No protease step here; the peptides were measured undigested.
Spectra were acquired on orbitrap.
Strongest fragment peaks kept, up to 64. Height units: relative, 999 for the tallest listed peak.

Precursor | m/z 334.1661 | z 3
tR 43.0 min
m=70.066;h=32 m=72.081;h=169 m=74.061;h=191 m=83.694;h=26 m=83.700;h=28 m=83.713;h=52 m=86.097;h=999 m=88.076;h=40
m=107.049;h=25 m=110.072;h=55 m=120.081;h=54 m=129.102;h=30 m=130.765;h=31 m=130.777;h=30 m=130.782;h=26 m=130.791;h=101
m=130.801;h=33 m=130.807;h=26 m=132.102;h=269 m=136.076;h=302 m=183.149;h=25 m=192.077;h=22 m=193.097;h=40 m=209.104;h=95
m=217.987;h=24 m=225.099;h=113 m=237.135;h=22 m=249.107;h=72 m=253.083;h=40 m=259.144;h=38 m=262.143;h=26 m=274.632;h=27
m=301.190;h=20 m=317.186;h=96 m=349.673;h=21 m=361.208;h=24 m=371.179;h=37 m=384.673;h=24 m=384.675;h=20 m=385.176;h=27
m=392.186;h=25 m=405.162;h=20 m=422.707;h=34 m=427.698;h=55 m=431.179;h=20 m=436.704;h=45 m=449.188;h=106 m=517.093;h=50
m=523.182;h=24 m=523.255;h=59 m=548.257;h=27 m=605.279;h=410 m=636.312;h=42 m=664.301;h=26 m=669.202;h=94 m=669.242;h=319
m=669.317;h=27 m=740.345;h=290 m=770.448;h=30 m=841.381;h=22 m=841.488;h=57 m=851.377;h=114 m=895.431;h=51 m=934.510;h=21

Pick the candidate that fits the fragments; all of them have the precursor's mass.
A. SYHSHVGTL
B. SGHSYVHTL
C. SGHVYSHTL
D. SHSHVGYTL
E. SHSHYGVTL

Choice D, SHSHVGYTL. Matching the b and y ions to the spectrum gives 2 for A, 2 for B, 2 for C, 7 for D and 4 for E.

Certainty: near certain
Annotated peaks: 72.081 immonium V | 74.061 immonium T | 86.097 immonium L/I | 110.072 immonium H | 132.102 y1 | 136.076 immonium Y | 225.099 b2 | 237.135 HV internal | 274.632 b5²⁺ | 384.675 b7²⁺ | 431.179 b4-H2O | 449.188 b4 | 548.257 b5 | 605.279 b6 | 851.377 b8-H2O